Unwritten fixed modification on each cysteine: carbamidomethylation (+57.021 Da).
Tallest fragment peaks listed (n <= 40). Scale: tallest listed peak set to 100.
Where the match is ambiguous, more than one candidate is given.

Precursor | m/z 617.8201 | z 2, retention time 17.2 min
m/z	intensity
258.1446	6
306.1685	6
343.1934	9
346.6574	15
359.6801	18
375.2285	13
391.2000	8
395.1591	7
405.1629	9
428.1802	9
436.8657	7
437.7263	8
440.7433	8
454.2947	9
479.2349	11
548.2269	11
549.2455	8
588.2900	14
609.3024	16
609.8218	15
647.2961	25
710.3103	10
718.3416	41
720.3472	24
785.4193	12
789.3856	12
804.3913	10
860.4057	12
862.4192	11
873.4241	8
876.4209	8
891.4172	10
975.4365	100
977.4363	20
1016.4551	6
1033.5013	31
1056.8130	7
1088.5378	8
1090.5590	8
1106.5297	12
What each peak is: 375.2285 [y3]; 548.2269 [b4]; 647.2961 [b5]; 718.3416 [b6]; 789.3856 [b7]; 860.4057 [b8]; 975.4365 [b9]; 1088.5378 [b10]; 391.2000 [a3]; 609.3024 [precursor-NH3++]
Possible sequences:
1. RMMEVAAADIK [very strong]
Modifications: none | Calculated monoisotopic mass: 1233.6210 Da | Error: +3.8 ppm | Observed mass: 1233.626 Da

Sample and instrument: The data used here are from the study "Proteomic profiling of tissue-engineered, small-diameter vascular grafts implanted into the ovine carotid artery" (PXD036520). The biological source of the sample is Ovis aries. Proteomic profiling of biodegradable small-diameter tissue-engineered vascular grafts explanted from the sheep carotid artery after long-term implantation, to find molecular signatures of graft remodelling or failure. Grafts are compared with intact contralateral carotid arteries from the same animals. Proteolysis: trypsin. Recorded on timsTOF Pro.